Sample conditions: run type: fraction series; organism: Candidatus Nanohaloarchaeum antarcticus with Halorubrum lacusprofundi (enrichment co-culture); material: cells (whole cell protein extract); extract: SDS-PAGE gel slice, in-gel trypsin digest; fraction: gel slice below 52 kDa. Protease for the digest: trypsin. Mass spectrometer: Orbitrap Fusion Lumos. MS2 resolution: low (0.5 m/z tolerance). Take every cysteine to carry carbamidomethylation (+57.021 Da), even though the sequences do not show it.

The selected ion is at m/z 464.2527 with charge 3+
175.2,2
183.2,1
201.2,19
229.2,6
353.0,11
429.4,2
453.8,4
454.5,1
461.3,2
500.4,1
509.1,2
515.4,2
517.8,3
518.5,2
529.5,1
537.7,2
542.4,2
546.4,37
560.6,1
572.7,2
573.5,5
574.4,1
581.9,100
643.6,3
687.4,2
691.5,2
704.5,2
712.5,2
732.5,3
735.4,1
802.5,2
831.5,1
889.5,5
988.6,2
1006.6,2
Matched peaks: 353.0: y5++ | 453.8: y7++ +SD | 517.8: y8++ +Q | 546.4: y9++ +G | 581.9: y10++ +A | 229.2: b2+ +DL | 889.5: y7-NH3+ | 201.2: a2+
Candidates:
- DLAGQSDLLFRR (0.99)
Calculated mass: 1389.7365 Da | Precursor error: -0.1 ppm | Share of listed intensity explained: 79% | Backbone bonds with an ion: 5 of 11 | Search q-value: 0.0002 | Order not fixed by the main ion series: D1-L2, S6-D7, L8-R12